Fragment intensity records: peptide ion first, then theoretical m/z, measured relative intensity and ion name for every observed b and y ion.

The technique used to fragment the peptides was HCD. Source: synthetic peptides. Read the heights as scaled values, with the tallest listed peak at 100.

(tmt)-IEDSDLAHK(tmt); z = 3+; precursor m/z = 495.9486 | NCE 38
257.171	76	y2^2+
292.690	15	y3^2+
343.254	11	b1
349.232	6	y4^2+
376.276	72	y1
450.261	3	y6^2+
472.297	8	b2
513.335	51	y2
572.296	2	y8^2+
584.372	21	y3
587.324	25	b3
674.356	7	b4
697.456	2	y4
789.383	100	b5
812.483	1	y5
902.467	20	b6
973.504	13	b7

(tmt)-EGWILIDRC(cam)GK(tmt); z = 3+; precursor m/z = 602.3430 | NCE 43
297.168	3	y3^2+
359.213	39	b1
375.218	68	y4^2+
376.276	18	y1
416.234	39	b2
432.732	4	y5^2+
433.297	40	y2
489.274	3	y6^2+
545.816	5	y7^2+
593.328	37	y3
602.314	100	b3
606.851	4	b8^2+
695.397	3	y9^2+
715.398	56	b4
723.908	12	y10^2+
749.429	4	y4
828.482	24	b5
864.456	2	y5
941.566	3	b6
977.540	3	y6
1056.593	7	b7
1090.624	4	y7
1203.708	1	y8

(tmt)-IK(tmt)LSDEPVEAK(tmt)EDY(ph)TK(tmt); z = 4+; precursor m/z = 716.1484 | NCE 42
343.254	15	b1
350.760	18	b2^2+
376.276	25	y1
407.302	10	b3^2+
450.818	8	b4^2+
477.323	12	y2
508.331	100	b5^2+
572.853	34	b6^2+
621.379	23	b7^2+
633.390	3	b11^3+
661.344	3	y6^2+
670.913	12	b8^2+
676.405	2	b12^3+
696.862	9	y7^2+
700.512	4	b2
714.747	9	b13^3+
720.353	14	y3
735.434	11	b9^2+
761.384	3	y8^2+
770.953	4	b10^2+
810.918	3	y9^2+
813.596	2	b3
835.380	8	y4
840.446	1	y15^3+
859.444	5	y10^2+
923.966	2	y11^2+
964.423	2	y5
1015.655	11	b5
1024.995	1	y13^2+
1071.617	1	b13^2+
1144.698	6	b6
1340.819	1	b8
1469.862	2	b9

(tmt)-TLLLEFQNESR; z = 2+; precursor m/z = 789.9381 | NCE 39
175.119	74	y1
262.151	85	y2
331.218	84	b1
391.194	7	y3
444.302	76	b2
505.237	11	y4
557.386	100	b3
633.295	12	y5
670.470	52	b4
780.363	43	y6
799.513	78	b5
909.406	29	y7
946.581	20	b6
1022.490	37	y8
1135.574	20	y9
1248.658	27	y10
1317.725	9	b9

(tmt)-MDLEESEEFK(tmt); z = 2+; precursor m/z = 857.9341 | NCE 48
361.211	18	b1
376.276	19	y1
476.238	100	b2
523.344	11	y2
589.322	14	b3
652.387	4	y3
718.364	18	b4
781.429	3	y4
847.407	9	b5
868.461	3	y5
934.439	4	b6
1063.482	4	b7